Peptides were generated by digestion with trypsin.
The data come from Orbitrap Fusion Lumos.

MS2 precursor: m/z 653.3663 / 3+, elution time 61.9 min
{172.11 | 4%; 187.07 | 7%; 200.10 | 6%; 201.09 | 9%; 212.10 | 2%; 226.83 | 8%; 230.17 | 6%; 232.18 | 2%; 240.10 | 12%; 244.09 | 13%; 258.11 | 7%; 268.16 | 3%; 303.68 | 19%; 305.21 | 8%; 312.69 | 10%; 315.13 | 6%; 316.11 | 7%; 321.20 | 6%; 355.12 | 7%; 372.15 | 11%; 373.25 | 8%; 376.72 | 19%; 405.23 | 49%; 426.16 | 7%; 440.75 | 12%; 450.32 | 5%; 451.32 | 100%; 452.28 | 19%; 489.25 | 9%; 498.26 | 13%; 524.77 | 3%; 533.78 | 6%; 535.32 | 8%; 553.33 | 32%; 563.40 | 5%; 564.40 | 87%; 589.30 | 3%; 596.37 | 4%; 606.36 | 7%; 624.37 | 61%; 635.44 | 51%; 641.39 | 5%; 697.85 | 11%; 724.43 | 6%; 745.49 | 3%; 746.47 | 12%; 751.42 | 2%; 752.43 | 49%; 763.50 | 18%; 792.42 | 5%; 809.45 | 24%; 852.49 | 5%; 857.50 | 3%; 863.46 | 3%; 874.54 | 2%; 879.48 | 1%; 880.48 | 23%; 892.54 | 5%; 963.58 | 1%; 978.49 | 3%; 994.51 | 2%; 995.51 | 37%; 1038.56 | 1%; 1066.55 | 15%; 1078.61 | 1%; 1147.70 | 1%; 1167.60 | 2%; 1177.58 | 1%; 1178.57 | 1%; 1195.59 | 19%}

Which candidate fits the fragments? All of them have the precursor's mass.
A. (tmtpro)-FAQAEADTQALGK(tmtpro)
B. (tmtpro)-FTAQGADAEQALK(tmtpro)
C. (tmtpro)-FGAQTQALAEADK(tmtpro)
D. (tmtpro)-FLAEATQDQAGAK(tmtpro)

Chosen: B ((tmtpro)-FTAQGADAEQALK(tmtpro)). Ion matches (b and y): 2 for A, 16 for B, 3 for C and 2 for D.

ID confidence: confident
Fragment ions:
| m/z | ion |
|---|---|
| 451.32 | y1 |
| 564.40 | y2 |
| 624.37 | b3 |
| 635.44 | y3 |
| 752.43 | b4 |
| 995.51 | b7 |
| 553.33 | b2 |
| 809.45 | b5 |
| 880.48 | b6 |
| 452.28 | b1 |
| 1195.59 | b9 |
| 763.50 | y4 |
| 1066.55 | b8 |
| 244.09 | internal GAD |
| 746.47 | y4-NH3 |
| 240.10 | internal EQ-H2O |
| 372.15 | internal QGAD |
| 201.09 | internal AE |
| 535.32 | b2-H2O |
| 305.21 | intact tag |
| 606.36 | b3-H2O |
| 187.07 | internal AD |
| 258.11 | internal EQ |
| 316.11 | internal DAE |
| 315.13 | internal GADA |
| 200.10 | internal AQ |
| 724.43 | a4 |
| 892.54 | y5 |
| 852.49 | a6 |
| 792.42 | b5-NH3 |
| 596.37 | a3 |
| 172.11 | internal AQ-CO |
| 745.49 | y4-H2O |
| 978.49 | b7-NH3 |
| 863.46 | b6-NH3 |
| 1167.60 | a9 |
| 874.54 | y5-H2O |
| 963.58 | y6 |
| 1038.56 | a8 |
| 1078.61 | y7 |
| 1177.58 | b9-H2O |
| 1178.57 | b9-NH3 |